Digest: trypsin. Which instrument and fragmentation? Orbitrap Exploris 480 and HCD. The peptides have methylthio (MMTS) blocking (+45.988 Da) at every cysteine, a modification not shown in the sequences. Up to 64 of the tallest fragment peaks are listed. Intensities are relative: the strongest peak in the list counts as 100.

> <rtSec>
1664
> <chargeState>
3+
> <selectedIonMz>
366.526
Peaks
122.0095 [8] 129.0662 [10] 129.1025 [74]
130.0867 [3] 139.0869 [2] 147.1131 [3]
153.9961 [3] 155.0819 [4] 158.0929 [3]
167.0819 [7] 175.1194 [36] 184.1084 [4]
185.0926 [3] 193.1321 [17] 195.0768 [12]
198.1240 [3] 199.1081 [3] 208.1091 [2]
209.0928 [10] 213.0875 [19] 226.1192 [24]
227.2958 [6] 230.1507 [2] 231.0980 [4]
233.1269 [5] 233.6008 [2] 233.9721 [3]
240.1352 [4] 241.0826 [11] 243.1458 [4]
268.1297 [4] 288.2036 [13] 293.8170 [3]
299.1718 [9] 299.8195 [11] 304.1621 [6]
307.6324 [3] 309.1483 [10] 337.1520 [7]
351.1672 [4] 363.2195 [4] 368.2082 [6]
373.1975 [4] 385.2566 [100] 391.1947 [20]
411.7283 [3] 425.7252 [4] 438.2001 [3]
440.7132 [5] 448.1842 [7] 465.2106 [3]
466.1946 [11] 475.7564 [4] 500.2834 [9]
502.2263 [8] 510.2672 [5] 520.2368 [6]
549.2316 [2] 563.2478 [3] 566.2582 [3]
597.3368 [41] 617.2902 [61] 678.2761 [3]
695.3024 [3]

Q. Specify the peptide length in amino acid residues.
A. 9 residues in total.

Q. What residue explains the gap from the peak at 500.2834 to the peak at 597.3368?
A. gap=97.0534; residue=proline (P); residue mass=97.0528

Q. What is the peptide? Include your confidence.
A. EENKPDPLR - very strong

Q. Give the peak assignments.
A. y1 at 175.12; y2 at 288.20; y3 at 385.26; y3^2 at 193.13; y4 at 500.28; y5 at 597.34; y5^2 at 299.17; y6^2 at 363.22; y1-17 at 158.09; y7-17^2 at 411.73; y8-18^2 at 475.76; b2-18 at 241.08; b6-18 at 695.30; a2 at 231.10